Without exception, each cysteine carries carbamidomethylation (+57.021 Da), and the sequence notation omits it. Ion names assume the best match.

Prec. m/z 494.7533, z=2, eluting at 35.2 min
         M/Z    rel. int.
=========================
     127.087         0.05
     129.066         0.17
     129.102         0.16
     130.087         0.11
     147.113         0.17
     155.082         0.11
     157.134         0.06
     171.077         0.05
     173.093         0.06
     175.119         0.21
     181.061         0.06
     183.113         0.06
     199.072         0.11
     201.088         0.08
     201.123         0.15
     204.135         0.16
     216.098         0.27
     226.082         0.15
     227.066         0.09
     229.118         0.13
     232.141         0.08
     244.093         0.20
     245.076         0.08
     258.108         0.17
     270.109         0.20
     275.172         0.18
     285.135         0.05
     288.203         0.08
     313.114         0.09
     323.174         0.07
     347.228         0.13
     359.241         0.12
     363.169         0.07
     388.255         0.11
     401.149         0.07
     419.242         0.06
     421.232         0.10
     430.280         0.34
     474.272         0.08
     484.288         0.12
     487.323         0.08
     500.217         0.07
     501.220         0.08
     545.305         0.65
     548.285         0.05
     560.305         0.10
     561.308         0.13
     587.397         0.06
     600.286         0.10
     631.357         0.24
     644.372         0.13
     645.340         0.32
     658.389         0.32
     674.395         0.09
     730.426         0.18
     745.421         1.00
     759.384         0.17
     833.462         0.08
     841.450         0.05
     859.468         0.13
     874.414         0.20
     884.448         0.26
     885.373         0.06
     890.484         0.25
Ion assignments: 175.119 -> y1 | 288.203 -> y2 | 359.241 -> y3 | 430.280 -> y4 | 545.305 -> y5 | 658.389 -> y6 | 745.421 -> y7 | 244.093 -> b2 | 226.082 -> b2-H2O | 227.066 -> b2-NH3 | 313.114 -> b3-H2O | 216.098 -> a2 | 258.108 -> int(DAA)
Plausible peptides: {"NESLDAALR": "90%"}
Mods: none | Precursor error: -6.5 ppm | Cleavages seen: 7 of 8 | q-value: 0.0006 | Protein match: Small ribosomal subunit protein bS21 (rpsU, Q2RKW9) | Location: 9-17 | Organism: Moorella thermoacetica

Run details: This one is from Moorella thermoacetica ATCC 39073. Recorded for this sample: strain: ATCC 39073. The sample was digested using trypsin. The mass spectrometer used was Orbitrap Fusion Lumos, with HCD as the fragmentation method.